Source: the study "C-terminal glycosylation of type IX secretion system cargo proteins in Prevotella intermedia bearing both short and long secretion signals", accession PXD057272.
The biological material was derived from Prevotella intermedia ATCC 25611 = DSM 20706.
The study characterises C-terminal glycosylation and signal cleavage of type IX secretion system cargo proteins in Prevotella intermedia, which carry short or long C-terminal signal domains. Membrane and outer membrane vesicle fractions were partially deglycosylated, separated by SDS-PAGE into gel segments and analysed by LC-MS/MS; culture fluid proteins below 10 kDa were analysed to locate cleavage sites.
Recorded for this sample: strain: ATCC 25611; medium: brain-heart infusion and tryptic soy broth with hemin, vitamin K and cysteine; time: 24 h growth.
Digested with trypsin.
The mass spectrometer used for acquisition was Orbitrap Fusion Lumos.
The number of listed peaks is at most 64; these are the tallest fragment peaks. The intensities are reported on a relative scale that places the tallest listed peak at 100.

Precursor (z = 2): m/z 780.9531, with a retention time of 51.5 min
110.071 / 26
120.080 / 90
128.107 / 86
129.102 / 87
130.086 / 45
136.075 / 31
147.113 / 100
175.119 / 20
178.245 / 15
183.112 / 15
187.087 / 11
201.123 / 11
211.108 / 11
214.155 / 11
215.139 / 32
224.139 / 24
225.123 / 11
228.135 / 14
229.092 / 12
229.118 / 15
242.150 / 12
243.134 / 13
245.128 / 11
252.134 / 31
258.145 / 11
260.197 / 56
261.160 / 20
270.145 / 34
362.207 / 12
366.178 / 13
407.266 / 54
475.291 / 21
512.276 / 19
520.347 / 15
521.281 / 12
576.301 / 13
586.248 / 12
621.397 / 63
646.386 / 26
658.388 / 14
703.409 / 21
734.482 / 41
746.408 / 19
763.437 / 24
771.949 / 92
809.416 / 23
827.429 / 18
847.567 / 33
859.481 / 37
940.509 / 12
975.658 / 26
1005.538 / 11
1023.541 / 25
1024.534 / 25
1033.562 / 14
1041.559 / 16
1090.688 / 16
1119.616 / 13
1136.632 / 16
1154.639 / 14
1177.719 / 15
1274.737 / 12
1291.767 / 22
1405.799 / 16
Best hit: [Acetyl]-INNSDKIITLFIK
P(correct): 75%
Other contenders: none of these 25%
Explained peaks:
- 147.113: y1
- 260.197: y2
- 407.266: y3
- 520.347: y4
- 621.397: y5
- 734.482: y6
- 847.567: y7
- 975.658: y8
- 1090.688: y9
- 1177.719: y10
- 1291.767: y11
- 646.386: y11^2
- 1405.799: y12
- 703.409: y12^2
- 270.145: b2
- 586.248: b5
- 827.429: b7
- 940.509: b8
- 1041.559: b9
- 521.281: b9^2
- 1154.639: b10
- 129.102: y1-H2O
- 130.086: y1-NH3
- 1274.737: y11-NH3
- 252.134: b2-H2O
- 366.178: b3-H2O
- 809.416: b7-H2O
- 1023.541: b9-H2O
- 1024.534: b9-NH3
- 512.276: b9-H2O^2
- 1136.632: b10-H2O
- 128.107: a1
- 242.150: a2
- 771.949: prec-H2O^2
- 215.139: internal IT
- 229.092: internal NN
- 261.160: internal LF
- 362.207: internal TLF
- 475.291: internal ITLF
- 120.080: Imm-F